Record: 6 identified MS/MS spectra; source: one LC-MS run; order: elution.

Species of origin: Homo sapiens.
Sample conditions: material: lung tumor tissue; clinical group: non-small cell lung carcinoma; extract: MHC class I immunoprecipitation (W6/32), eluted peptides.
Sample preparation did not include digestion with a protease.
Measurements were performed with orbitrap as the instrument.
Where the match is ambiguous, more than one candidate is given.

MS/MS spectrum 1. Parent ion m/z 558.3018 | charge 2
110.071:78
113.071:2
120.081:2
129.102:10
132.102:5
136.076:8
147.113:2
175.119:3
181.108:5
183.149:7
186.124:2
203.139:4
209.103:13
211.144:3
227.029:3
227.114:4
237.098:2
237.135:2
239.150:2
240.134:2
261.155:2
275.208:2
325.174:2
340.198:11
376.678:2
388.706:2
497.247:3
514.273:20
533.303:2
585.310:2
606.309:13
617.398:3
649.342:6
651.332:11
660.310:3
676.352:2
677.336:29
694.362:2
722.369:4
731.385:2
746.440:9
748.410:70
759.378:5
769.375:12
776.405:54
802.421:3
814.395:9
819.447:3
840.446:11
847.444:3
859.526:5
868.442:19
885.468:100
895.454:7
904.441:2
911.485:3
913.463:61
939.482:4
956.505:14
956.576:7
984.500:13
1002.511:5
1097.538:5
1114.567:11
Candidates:
  KRNDYVHAL (99%)
Protein's organism: Homo sapiens
Interpreted peaks: 110.071 imm H, 132.102 y1, 136.076 imm Y, 181.108 internal HA-CO, 203.139 y2, 209.103 internal HA, 237.135 internal VH, 340.198 y3, 388.706 b6++, 497.247 b4-NH3, 514.273 b4, 649.342 a5, 660.310 b5-NH3, 677.336 b5, 748.410 a6, 759.378 b6-NH3, 776.405 b6, 885.468 a7, 895.454 b7-H2O, 913.463 b7, 956.505 a8, 984.500 b8

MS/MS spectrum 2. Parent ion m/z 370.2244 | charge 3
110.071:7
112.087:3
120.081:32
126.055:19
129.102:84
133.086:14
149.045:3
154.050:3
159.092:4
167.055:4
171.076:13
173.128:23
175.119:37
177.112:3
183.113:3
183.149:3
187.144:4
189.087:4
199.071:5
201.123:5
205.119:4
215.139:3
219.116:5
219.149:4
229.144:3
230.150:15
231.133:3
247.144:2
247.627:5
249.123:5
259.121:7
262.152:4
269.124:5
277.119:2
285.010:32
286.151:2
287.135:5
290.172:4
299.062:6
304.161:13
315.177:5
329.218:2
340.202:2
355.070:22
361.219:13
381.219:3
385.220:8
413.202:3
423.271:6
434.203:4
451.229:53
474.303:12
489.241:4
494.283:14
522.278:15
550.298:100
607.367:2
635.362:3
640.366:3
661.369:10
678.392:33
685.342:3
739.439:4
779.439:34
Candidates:
  DLRHLIVSR (90%)
Protein's organism: Homo sapiens
Interpreted peaks: 110.071 imm H, 112.087 imm R-NH3, 175.119 y1, 201.123 a2, 229.144 y4-NH3++, 262.152 y2, 361.219 y3, 385.220 b3, 474.303 y4, 494.283 a4, 522.278 b4, 607.367 a5, 635.362 b5

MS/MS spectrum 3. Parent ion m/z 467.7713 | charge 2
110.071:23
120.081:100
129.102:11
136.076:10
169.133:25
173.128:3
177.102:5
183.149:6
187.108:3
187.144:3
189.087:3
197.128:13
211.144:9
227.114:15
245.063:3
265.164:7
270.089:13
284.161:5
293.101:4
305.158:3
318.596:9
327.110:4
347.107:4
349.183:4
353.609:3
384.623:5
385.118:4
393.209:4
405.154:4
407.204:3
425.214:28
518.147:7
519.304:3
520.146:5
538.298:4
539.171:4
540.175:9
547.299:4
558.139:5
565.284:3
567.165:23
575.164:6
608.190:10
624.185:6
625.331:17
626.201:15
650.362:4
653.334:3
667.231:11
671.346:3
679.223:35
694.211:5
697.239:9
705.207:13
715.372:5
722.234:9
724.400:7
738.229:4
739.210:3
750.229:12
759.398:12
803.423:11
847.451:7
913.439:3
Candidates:
  LPVSLPTHA (99%)
Protein's organism: Homo sapiens
Interpreted peaks: 110.071 imm H, 183.149 a2, 211.144 b2, 227.114 y2, 407.204 y4-H2O, 425.214 y4, 538.298 y5, 625.331 y6, 724.400 y7

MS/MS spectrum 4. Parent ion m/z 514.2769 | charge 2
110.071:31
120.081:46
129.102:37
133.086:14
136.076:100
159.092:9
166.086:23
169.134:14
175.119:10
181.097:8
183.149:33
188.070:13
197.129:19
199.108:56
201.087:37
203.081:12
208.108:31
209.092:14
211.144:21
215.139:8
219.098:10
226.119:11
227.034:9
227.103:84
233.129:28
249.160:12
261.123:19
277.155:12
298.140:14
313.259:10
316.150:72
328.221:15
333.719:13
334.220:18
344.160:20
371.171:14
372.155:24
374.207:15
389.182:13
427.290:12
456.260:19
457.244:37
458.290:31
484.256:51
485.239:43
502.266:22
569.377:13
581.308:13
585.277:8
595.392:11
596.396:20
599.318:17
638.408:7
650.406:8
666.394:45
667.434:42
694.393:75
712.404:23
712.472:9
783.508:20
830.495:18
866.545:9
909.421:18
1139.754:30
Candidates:
  QPYLPLPEA (99%)
Interpreted peaks: 136.076 imm Y, 201.087 y2-H2O, 208.108 b2-H2O, 209.092 b2-NH3, 219.098 y2, 226.119 b2, 298.140 y3-H2O, 316.150 y3, 371.171 b3-H2O, 372.155 b3-NH3, 374.207 internal PYL, 389.182 b3, 484.256 b4-H2O, 485.239 b4-NH3, 502.266 b4, 581.308 b5-H2O, 599.318 b5, 694.393 b6-H2O, 712.404 b6

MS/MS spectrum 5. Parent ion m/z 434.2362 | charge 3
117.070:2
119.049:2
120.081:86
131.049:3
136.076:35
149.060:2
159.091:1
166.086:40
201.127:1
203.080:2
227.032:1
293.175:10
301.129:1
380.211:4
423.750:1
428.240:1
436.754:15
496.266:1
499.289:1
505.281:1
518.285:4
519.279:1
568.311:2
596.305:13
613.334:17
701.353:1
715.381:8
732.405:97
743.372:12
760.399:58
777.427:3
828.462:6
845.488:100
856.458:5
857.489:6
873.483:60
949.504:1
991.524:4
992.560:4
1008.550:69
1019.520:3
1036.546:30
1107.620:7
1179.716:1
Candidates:
  RRWNFIYVF (99%)
Protein's organism: Homo sapiens
Interpreted peaks: 120.081 imm F, 136.076 imm Y, 159.091 imm W, 166.086 y1, 301.129 internal WN, 499.289 b3, 568.311 b8++, 596.305 b4-NH3, 613.334 b4, 732.405 a5, 743.372 b5-NH3, 760.399 b5, 845.488 a6, 856.458 b6-NH3, 873.483 b6, 1008.550 a7, 1019.520 b7-NH3, 1036.546 b7

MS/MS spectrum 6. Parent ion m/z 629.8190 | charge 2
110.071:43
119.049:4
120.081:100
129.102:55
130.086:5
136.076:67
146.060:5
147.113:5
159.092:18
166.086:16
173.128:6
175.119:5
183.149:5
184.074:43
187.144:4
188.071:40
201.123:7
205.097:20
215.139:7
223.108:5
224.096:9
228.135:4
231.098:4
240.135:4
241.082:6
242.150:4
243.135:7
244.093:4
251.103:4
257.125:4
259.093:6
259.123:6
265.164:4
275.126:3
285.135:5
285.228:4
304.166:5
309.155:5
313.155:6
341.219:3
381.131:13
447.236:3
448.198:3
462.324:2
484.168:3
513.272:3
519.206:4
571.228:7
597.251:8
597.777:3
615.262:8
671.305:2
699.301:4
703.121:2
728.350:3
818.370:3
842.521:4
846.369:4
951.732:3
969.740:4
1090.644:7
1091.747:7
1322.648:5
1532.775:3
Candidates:
  EEENLLQVVW (90%)
Protein's organism: Homo sapiens
Interpreted peaks: 159.092 imm W, 205.097 y1, 231.098 a2, 241.082 b2-H2O, 259.093 b2, 304.166 y2, 484.168 b4-H2O, 597.251 b5-H2O, 615.262 b5, 728.350 b6